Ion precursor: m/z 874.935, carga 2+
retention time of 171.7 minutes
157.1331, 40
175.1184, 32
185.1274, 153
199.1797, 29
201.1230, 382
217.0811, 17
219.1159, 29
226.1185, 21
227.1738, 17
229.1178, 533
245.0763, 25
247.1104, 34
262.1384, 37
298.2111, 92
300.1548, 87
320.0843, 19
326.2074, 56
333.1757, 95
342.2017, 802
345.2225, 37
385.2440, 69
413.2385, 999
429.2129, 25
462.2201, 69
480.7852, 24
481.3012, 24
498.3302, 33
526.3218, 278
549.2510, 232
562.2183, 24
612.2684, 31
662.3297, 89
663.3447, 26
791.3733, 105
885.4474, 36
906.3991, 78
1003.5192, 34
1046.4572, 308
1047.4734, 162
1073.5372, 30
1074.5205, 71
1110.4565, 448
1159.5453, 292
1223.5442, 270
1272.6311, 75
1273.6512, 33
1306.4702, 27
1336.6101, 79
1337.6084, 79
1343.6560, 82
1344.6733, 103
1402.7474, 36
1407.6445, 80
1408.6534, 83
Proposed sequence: DIIAILGM(+15.99)DELSEADK, high, 99%
Matched intensity: 86%
From protein: ATP synthase subunit beta (atpD, Q9HT20)
Residues: 371-386
Taxon: Pseudomonas aeruginosa
Neutral mass: 1747.855 Da
Fragment ions: 157.1331 is int(IA-CO) | 185.1274 is int(IA) | 199.1797 is int(II-CO) | 201.1230 is a2 | 217.0811 is int(SE) | 227.1738 is int(II) | 229.1178 is b2 | 245.0763 is int(DE) | 262.1384 is y2 | 298.2111 is int(IIA) | 333.1757 is y3 | 342.2017 is b3 | 385.2440 is a4 | 413.2385 is b4 | 462.2201 is y4 | 498.3302 is a5 | 526.3218 is b5 | 549.2510 is y5 | 612.2684 is y11^2+ | 662.3297 is y6 | 791.3733 is y7 | 906.3991 is y8 | 1046.4572 is y10-CH4SO | 1110.4565 is y10 | 1159.5453 is y11-CH4SO | 1223.5442 is y11 | 1272.6311 is y12-CH4SO | 1336.6101 is y12 | 1337.6084 is y12 isotope | 1343.6560 is y13-CH4SO | 1407.6445 is y13 | 1408.6534 is y13 isotope

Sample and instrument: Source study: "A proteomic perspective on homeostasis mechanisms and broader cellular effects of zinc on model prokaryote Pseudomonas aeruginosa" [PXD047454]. The origin of the sample is Pseudomonas aeruginosa PAO1. Digestion was done with trypsin. MS used: Q Exactive.